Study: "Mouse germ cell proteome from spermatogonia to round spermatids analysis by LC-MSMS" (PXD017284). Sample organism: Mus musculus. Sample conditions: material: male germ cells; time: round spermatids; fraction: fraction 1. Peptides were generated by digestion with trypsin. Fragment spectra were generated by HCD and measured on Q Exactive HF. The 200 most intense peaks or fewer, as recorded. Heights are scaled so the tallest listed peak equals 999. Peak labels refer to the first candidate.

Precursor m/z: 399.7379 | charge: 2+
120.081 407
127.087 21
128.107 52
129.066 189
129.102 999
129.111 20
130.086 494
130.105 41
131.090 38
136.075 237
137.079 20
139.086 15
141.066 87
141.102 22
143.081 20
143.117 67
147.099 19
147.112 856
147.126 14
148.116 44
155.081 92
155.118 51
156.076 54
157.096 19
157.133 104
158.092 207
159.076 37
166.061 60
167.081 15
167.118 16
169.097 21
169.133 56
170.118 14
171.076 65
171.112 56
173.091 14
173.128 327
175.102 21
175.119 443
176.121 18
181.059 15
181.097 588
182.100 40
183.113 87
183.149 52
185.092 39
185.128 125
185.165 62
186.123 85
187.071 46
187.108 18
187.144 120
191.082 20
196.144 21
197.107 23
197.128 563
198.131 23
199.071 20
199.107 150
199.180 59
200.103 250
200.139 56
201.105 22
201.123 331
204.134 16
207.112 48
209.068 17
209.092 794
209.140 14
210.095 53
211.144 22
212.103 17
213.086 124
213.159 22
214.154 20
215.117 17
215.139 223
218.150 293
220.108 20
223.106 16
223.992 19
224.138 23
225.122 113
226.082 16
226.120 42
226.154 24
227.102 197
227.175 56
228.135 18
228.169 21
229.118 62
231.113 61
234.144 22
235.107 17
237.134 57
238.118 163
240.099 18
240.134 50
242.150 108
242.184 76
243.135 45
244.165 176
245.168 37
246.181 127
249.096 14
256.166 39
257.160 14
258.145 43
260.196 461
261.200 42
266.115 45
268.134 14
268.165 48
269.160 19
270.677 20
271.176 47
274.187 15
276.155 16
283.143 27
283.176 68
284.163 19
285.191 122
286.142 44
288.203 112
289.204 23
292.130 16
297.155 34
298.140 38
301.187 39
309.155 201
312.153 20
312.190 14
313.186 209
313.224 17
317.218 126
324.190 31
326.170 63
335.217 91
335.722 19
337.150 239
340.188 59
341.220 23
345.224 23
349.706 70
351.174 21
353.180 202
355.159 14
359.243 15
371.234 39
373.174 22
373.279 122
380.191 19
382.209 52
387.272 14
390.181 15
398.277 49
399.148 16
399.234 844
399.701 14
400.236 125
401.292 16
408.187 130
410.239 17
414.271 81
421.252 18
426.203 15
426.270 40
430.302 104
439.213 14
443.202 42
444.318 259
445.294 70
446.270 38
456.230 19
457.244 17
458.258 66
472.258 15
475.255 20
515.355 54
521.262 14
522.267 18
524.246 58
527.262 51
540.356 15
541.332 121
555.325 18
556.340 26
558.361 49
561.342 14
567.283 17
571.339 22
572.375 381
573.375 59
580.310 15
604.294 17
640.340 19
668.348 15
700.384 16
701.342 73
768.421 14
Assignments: 147.112 y1, 260.196 y2, 373.279 y3, 444.318 y4, 515.355 y5, 572.375 y6, 335.217 y7^2, 227.102 b2, 355.159 b4, 129.102 y1-H2O, 130.086 y1-NH3, 242.184 y2-H2O, 209.092 b2-H2O, 266.115 b3-H2O, 337.150 b4-H2O, 408.187 b5-H2O, 199.107 a2, 200.103 int(GAA), 226.120 int(PGA), 256.166 int(AAL), 297.155 int(PGAA), 313.186 int(GAAL), 410.239 int(PGAAL), 130.105 y1-H2O iso1, 131.090 y1-NH3 iso1, 148.116 y1 iso1, 201.105 int(GAA) iso1, 210.095 b2-H2O iso1, 261.200 y2 iso1, 335.722 y7^2 iso1, 573.375 y6 iso1
Call: EPGAALLK
Conf.: 0.99
Other possibilities: none
Mods: none; Calculated monoisotopic mass: 797.4647 Da; Cleavages seen: 7 of 7; Residues the ladder does not order: none